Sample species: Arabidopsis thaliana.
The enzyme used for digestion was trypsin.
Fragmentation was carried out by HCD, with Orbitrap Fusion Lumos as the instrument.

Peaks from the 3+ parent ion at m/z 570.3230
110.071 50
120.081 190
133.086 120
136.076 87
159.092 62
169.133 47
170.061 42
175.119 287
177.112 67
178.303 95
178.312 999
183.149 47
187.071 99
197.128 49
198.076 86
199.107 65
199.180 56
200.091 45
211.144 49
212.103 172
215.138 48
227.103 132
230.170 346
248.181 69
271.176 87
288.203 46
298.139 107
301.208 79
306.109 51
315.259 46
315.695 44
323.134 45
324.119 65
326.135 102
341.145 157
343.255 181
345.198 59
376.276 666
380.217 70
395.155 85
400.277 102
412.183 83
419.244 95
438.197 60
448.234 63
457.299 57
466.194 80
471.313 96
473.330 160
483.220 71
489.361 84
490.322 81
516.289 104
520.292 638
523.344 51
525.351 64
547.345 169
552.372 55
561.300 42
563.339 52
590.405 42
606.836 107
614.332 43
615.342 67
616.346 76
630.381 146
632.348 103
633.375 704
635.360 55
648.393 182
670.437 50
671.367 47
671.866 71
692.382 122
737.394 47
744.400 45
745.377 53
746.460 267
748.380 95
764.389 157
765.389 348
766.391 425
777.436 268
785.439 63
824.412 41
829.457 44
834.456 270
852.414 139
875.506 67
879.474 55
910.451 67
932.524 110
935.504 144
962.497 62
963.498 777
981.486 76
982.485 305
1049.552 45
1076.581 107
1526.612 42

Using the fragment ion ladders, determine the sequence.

Precursor m/z 570.3230, charge 3+, neutral mass 1707.947 Da.

From a start of water plus a proton (19.018), the y ions read from the C-terminal end:
y1 175.119: +156.101 = R
y2 288.203: +113.084 = L/I
y3 419.244: +131.041 = M
y4 520.292: +101.048 = T
y5 633.375: +113.083 = L/I
y6 746.460: +113.085 = L/I
y7 875.506: +129.046 = E
y8 932.524: +57.018 = G
Mass difference, last y ion to MH+: 776.43 = a stretch of undetermined residues

Series: b; read from: N-terminus; start: a proton (1.007):
b1 343.255: +342.248 = L/I with the terminal +229.16
b2 490.322: +147.067 = F
b3 547.345: +57.023 = G
b4 648.393: +101.048 = T
b5 777.436: +129.043 = E
b6 834.456: +57.020 = G
b7 963.498: +129.042 = E
b8 1076.581: +113.083 = L/I

The matching sequence is [+229.1629]-IFGTEGEIITMLR, which has a calculated mass of 1707.943 Da. The steps do not tell L from I, so the letters chosen there are not shown by the ladders.

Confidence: 0.99
Fragment annotation: 120.081 imm(F), 175.119 y(1), 230.170 intact tag, 271.176 y(2)-17, 288.203 y(2), 315.259 a(1), 343.255 b(1), 419.244 y(3), 490.322 b(2), 520.292 y(4), 547.345 b(3), 616.346 y(5)-17, 630.381 b(4)-18, 633.375 y(5), 648.393 b(4), 746.460 y(6), 777.436 b(5), 834.456 b(6), 875.506 y(7), 932.524 y(8), 935.504 a(7), 963.498 b(7), 1076.581 b(8)